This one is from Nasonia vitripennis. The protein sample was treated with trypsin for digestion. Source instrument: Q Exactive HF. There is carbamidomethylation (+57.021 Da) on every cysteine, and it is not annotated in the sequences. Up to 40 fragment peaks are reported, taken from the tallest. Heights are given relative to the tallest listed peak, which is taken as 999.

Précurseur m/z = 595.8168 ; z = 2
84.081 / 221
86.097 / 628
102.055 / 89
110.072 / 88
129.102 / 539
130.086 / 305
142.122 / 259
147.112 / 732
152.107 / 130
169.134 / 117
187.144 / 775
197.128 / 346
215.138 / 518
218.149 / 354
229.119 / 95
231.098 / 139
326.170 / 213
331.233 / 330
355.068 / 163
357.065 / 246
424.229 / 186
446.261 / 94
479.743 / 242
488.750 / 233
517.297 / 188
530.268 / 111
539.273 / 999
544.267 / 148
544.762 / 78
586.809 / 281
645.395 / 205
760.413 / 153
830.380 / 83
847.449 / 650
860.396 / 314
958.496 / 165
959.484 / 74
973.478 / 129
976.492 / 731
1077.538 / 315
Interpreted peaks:
y(1) 147.112
y(2) 218.149
y(3) 331.233
y(4) 446.261
y(5) 517.297
y(6) 645.395
y(7) 760.413
y(8) 847.449
y(8)++ 424.229
y(9) 976.492
y(9)++ 488.750
y(10) 1077.538
y(10)++ 539.273
b(2) 215.138
b(8) 860.396
b(9) 973.478
y(1)-H2O 129.102
y(1)-NH3 130.086
y(9)-H2O++ 479.743
y(10)-H2O++ 530.268
b(2)-H2O 197.128
b(3)-H2O 326.170
a(2) 187.144
p-H2O++ 586.809
internal-DL 229.119
internal-TE 231.098
imm(K-NH3) 84.081
imm(L/I) 86.097
imm(E) 102.055
Best hit: LTESDKADLAK (confidence 99%)
Modifications: none | Elemental formula: C50H87N13O20 | Theoretical neutral mass: 1189.6190 Da | Mass error: +0.0 ppm | Bond coverage: 10 of 10 | Protein: Bifunctional purine biosynthesis protein ATIC (100116524, A0A7M7IVY6) | Stretches of unproven order: none